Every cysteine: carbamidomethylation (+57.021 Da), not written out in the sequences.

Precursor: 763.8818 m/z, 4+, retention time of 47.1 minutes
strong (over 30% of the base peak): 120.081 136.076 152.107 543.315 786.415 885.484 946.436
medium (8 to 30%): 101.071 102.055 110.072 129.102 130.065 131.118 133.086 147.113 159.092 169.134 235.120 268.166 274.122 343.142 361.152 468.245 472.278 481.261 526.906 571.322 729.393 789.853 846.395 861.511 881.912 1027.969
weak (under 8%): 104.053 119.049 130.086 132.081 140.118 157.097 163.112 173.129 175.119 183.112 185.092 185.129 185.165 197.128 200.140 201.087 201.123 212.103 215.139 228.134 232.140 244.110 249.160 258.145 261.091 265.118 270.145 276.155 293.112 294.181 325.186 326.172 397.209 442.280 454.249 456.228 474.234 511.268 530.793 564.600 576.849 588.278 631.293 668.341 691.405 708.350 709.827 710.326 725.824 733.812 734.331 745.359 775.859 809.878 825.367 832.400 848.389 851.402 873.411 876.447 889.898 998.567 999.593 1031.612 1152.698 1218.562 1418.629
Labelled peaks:
y1	147.11
y2	276.16
y3	472.28
y4	543.32
y5	729.39
y6	786.42
y7	885.48
y8	998.57
b2	274.12
b3	361.15
b4	474.23
b6	708.35
b12++	725.82
b13++	789.85
b13+++	526.91
b14++	846.40
b14+++	564.60
b15++	881.91
b15+++	588.28
b16++	946.44
b16+++	631.29
b17++	1027.97
y1-H2O	129.10
y1-NH3	130.09
y2-H2O	258.15
b3-H2O	343.14
b4-H2O	456.23
VG internal	157.10
SI-CO internal	173.13
SI-H2O internal	183.11
PS internal	185.09
LA internal	185.13
AE internal	201.09
SI internal	201.12
PH internal	235.12
GW internal	244.11
EY-CO internal	265.12
AK[+68.0262] internal	268.17
EY internal	293.11
K[+68.0262]E internal	326.17
AK[+68.0262]E internal	397.21
GWAK[+68.0262] internal	511.27
immonium Q	101.07
immonium E	102.06
immonium H	110.07
immonium Y	136.08
immonium W	159.09
Match: ICSIPHPSYHEEQLAEYIVGWAK[+68.0262]EK (prob. 90%)
Modified residues: crotonylation on K23 | Precursor mass error: +5.9 ppm | Matched intensity: 63% | Bonds covered: 17 of 24 | Order not fixed by the main ion series: I1-C2, P5-H6, P7-E12

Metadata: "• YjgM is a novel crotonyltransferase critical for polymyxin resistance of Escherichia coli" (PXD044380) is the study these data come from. The sample material stems from Escherichia coli. Experimental condition: material: whole-cell protein; genotype: wild type; extract: crotonyl-lysine peptide enrichment. Peptides were produced with trypsin as the protease. Acquired on Q Exactive with HCD.